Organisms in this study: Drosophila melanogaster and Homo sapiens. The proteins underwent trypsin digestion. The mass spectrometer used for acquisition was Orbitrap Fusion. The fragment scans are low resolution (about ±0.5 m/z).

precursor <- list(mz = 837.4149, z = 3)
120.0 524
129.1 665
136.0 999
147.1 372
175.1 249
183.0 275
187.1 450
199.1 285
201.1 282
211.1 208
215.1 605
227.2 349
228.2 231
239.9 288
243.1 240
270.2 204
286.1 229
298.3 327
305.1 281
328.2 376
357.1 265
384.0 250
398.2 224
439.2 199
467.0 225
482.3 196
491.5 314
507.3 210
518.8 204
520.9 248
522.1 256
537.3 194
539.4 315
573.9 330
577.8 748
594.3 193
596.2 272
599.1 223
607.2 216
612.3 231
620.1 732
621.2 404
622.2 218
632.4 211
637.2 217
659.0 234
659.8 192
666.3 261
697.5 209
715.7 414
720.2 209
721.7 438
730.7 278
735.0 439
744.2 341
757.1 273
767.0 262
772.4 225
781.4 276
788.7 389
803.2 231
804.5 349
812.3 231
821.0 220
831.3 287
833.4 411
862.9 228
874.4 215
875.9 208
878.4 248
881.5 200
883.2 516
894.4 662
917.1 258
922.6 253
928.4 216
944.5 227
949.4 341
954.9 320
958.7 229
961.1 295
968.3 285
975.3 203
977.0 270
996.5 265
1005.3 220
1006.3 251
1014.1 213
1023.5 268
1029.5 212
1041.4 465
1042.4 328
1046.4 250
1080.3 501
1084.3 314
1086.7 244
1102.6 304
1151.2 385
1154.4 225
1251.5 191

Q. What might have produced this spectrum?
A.
* QHEEISIGFLYIMLTDPSMASK (secure, 99%)

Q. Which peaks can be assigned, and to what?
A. 136.0 imm. Y; 577.8 b10++; 620.1 y6; 894.4 b8 or y16++; 120.0 imm. F; 1080.3 y10; 1041.4 b9; 735.0 y7 or y13++; 715.7 b12++; 147.1 y1; 949.4 y9; 1042.4 b9 isotope; 305.1 y3; 781.4 b13++; 772.4 b13-H2O++; 1154.4 b10; 637.2 b5

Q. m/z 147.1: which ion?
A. Peak at m/z 147.1, assigned y1: the last residue (K), charge 1+.